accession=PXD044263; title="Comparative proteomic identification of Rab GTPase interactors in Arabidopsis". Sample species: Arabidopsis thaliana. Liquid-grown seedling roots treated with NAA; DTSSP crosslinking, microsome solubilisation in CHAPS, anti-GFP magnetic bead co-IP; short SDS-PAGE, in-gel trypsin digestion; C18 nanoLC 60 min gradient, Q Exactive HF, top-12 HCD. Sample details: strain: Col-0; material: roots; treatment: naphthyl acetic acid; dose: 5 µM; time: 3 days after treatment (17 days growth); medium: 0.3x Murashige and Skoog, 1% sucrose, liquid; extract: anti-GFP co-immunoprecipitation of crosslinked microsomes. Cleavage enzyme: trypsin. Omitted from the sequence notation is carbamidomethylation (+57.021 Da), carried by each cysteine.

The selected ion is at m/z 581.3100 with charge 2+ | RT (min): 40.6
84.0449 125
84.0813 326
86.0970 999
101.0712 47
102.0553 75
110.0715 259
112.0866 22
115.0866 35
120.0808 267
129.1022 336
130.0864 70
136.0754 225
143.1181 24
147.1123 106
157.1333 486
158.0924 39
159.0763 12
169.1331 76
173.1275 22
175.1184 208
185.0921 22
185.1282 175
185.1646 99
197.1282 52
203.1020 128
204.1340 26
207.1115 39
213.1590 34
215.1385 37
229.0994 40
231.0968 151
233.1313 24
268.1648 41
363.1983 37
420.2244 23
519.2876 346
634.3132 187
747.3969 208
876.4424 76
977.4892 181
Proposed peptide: AITELDGVTSR (0.99)
Mods: none
Molecular formula: C48H84N14O19
Cleavages seen: 7 of 10
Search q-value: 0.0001
Precursor neutral mass: 1160.605 Da
Order not shown by the fragments: A1-I2, G7-V8, T9-S10
Matched peaks: 175.1184 = y1, 363.1983 = y3, 519.2876 = y5, 634.3132 = y6, 747.3969 = y7, 876.4424 = y8, 977.4892 = y9, 185.1282 = b2, 158.0924 = y1-NH3, 268.1648 = b3-H2O, 157.1333 = a2, 197.1282 = int IT-H2O, 203.1020 = int TE-CO, 215.1385 = int IT, 231.0968 = int TE, 84.0449 = imm. E-H2O, 86.0970 = imm. L/I, 102.0553 = imm. E, 112.0866 = imm. R-NH3